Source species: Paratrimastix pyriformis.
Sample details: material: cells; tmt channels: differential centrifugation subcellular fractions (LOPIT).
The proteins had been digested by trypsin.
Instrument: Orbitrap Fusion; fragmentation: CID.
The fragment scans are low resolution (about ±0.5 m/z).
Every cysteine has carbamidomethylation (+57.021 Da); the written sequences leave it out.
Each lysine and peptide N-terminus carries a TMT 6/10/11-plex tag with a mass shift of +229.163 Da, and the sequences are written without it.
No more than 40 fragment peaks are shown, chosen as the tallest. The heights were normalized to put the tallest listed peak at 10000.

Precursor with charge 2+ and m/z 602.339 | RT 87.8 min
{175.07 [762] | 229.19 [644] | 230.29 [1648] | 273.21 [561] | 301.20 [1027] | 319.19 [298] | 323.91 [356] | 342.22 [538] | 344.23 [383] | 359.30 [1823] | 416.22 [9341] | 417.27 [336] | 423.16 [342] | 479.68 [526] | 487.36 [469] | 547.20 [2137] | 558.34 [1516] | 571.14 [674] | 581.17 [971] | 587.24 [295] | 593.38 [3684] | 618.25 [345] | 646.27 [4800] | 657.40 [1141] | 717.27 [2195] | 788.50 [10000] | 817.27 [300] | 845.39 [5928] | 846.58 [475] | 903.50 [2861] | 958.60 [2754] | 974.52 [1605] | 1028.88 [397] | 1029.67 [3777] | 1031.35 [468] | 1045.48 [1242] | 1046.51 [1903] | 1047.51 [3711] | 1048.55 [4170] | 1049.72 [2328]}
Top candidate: ADMVAQLAR
Chance of being right: 99%
Not ruled out: none
Elemental formula: C48[13C]4H91N14[15N]O15S; Cleavages seen: 8 of 8; Neutral mass: 1202.663 Da
Ion assignments: 175.07 y1+, 229.19 y2-NH3+, 273.21 a1+, 301.20 b1+, 342.22 y3-NH3+, 359.30 y3+, 416.22 b2+, 417.27 b2+ isotope, 487.36 y4+, 547.20 b3+, 558.34 y5+, 593.38 parent-H2O++, 618.25 a4+, 646.27 b4+, 657.40 y6+, 717.27 b5+, 788.50 y7+, 845.39 b6+, 846.58 b6+ isotope, 903.50 y8+, 958.60 b7+, 1029.67 b8+